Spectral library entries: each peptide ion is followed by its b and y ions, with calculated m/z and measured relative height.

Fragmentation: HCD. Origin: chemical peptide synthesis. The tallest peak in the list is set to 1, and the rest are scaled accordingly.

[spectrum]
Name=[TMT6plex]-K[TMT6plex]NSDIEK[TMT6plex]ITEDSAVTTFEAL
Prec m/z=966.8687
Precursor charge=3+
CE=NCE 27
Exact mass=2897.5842
m/z, Abund, Annotation
132.102, 0.162, y1
203.139, 0.243, y2
332.182, 0.054, y3
452.269, 0.216, b4^2
479.250, 0.054, y4
573.332, 0.054, b6^2
580.298, 0.054, y5
587.428, 0.027, b1
681.345, 0.054, y6
751.961, 0.108, b7^2
808.503, 0.135, b8^2
851.451, 0.027, y8
859.027, 0.081, b9^2
903.530, 0.081, b4
981.062, 0.378, b11^2
1024.578, 0.081, b12^2
1060.096, 0.459, b13^2
1109.630, 1.000, b14^2
1160.154, 0.486, b15^2
1210.678, 0.297, b16^2
1284.212, 0.108, b17^2
1348.734, 0.135, b18^2

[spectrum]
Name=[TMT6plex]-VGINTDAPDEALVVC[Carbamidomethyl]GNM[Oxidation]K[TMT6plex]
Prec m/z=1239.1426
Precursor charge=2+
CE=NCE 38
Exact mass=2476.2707
m/z, Abund, Annotation
329.239, 0.350, b1
376.276, 0.290, y1
386.260, 0.440, b2
499.344, 0.300, b3
523.311, 0.040, y2
613.387, 0.250, b4
637.354, 0.030, y3
694.376, 0.050, y4
714.435, 0.100, b5
829.462, 1.000, b6
854.406, 0.070, y5
900.499, 0.320, b7
953.475, 0.060, y6
1052.543, 0.030, y7
1112.578, 0.120, b9
1241.621, 0.070, b10
1312.658, 0.080, b11
1425.742, 0.050, b12
1524.811, 0.040, b13
1577.786, 0.020, y12

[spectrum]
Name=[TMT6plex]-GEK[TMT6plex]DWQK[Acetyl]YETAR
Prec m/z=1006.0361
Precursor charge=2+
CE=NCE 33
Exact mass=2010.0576
m/z, Abund, Annotation
175.119, 0.420, y1
246.156, 0.080, y2
287.192, 0.060, b1
347.204, 0.350, y3
416.234, 0.150, b2
476.246, 0.090, y4
601.832, 0.070, b6^2
639.310, 0.130, y5
686.885, 0.190, b7^2
768.417, 0.150, b8^2
773.492, 0.090, b3
798.423, 0.120, y10^2
809.415, 0.130, y6
832.938, 0.130, b9^2
883.462, 0.130, b10^2
888.519, 1.000, b4
918.980, 0.140, b11^2
937.474, 0.080, y7
1074.598, 0.050, b5
1123.553, 0.700, y8
1202.657, 0.080, b6
1238.580, 0.050, y9
1664.868, 0.060, b9
1836.953, 0.080, b11

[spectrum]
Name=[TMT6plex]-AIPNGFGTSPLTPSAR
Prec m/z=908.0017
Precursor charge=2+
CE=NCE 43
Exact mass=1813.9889
m/z, Abund, Annotation
175.119, 0.130, y1
246.156, 0.020, y2
301.207, 1.000, b1
414.291, 0.230, b2
430.241, 0.110, y4
531.289, 0.020, y5
625.387, 0.020, b4
682.409, 0.030, b5
741.425, 0.040, y7
828.457, 0.020, y8
829.477, 0.020, b6
886.498, 0.010, b7
986.527, 0.020, y10
987.546, 0.020, b8
1190.616, 0.010, y12
1401.712, 0.030, y14

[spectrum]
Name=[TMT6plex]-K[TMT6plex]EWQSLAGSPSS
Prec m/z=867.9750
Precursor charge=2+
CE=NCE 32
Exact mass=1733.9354
m/z, Abund, Annotation
193.082, 0.090, y2
290.135, 1.000, y3
377.167, 0.130, y4
434.188, 0.020, y5
505.225, 0.030, y6
587.428, 0.110, b1
615.866, 0.520, b6^2
618.309, 0.010, y7
651.385, 0.570, b7^2
679.895, 0.600, b8^2
716.471, 0.120, b2
723.411, 0.570, b9^2
815.454, 0.060, b11^2
902.550, 0.070, b3
1030.609, 0.110, b4
1117.641, 0.100, b5
1230.725, 0.090, b6
1301.762, 0.080, b7
1358.783, 0.070, b8
1445.815, 0.080, b9

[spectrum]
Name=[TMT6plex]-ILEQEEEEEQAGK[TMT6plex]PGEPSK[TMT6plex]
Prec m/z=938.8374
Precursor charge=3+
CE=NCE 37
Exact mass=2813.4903
m/z, Abund, Annotation
343.254, 0.370, b1
376.276, 0.150, y1
456.338, 0.200, b2
463.308, 0.040, y2
560.361, 0.710, y3
585.381, 0.250, b3
600.871, 0.060, y7^2
629.382, 0.110, y8^2
664.901, 0.100, y9^2
689.403, 0.060, y4
713.440, 0.140, b4
728.930, 0.070, y10^2
746.425, 0.080, y5
793.451, 0.050, y11^2
842.482, 0.210, b5
843.477, 1.000, y6
857.972, 0.040, y12^2
922.494, 0.040, y13^2
971.525, 0.140, b6
986.517, 0.290, b13^2
987.015, 0.220, y14^2
1051.536, 0.040, y15^2
1063.555, 0.020, b15^2
1100.567, 0.130, b7
1115.566, 0.030, y16^2
1128.076, 0.080, b16^2
1180.087, 0.030, y17^2
1200.735, 0.020, y7
1229.610, 0.100, b8
1236.629, 0.060, y18^2
1257.757, 0.050, y8
1358.652, 0.100, b9
1486.711, 0.060, b10
1557.748, 0.050, b11
1614.770, 0.040, b12

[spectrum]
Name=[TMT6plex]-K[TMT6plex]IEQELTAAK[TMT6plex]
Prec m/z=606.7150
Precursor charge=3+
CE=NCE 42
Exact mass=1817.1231
m/z, Abund, Annotation
294.218, 0.340, b1^2
350.760, 0.180, b2^2
376.276, 0.540, y1
415.281, 0.760, b3^2
447.313, 0.570, y2
479.310, 0.500, b4^2
518.350, 0.490, y3
543.832, 1.000, b5^2
587.428, 0.160, b1
600.374, 0.280, b6^2
619.398, 0.510, y4
650.897, 0.140, b7^2
686.416, 0.060, b8^2
700.512, 0.040, b2
721.935, 0.030, b9^2
732.482, 0.160, y5
829.555, 0.070, b3
861.524, 0.070, y6
957.613, 0.050, b4
989.583, 0.040, y7
1086.656, 0.090, b5
1118.625, 0.040, y8
1199.740, 0.030, b6
1231.710, 0.030, y9
1300.788, 0.020, b7

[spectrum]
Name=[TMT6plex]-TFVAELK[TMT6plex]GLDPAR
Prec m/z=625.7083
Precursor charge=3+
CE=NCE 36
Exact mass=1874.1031
m/z, Abund, Annotation
175.119, 0.360, y1
331.218, 0.050, b1
343.209, 1.000, y3
478.286, 0.050, b2
549.845, 0.020, y8^2
577.355, 0.060, b3
614.367, 0.020, y9^2
624.392, 0.050, b7^2
628.341, 0.020, y6
648.392, 0.040, b4
649.885, 0.020, y10^2
652.903, 0.040, b8^2
699.419, 0.020, y11^2
709.445, 0.040, b9^2
766.958, 0.690, b10^2
772.954, 0.020, y12^2
777.434, 0.060, b5
851.003, 0.050, b12^2

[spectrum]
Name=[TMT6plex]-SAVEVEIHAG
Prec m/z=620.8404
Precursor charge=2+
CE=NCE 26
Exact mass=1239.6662
m/z, Abund, Annotation
284.135, 0.390, y3
317.202, 0.010, b1
388.239, 0.020, b2
397.219, 0.100, y4
487.308, 0.040, b3
526.262, 0.010, y5
547.806, 0.840, b8^2
583.324, 0.510, b9^2
616.350, 0.190, b4
625.330, 0.020, y6
715.419, 0.140, b5
844.461, 0.850, b6
957.545, 1.000, b7

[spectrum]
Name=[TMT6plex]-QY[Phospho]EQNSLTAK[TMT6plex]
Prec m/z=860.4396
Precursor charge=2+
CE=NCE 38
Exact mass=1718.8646
m/z, Abund, Annotation
358.229, 0.630, b1
376.276, 1.000, y1
447.313, 0.590, y2
548.361, 0.480, y3
601.258, 0.260, b2
661.445, 0.200, y4
730.301, 0.320, b3
748.477, 0.200, y5
858.360, 0.230, b4
862.520, 0.200, y6
972.403, 0.220, b5
990.578, 0.150, y7
1059.435, 0.120, b6
1119.621, 0.110, y8
1172.519, 0.090, b7
1273.566, 0.080, b8
1344.603, 0.070, b9
1362.650, 0.120, y9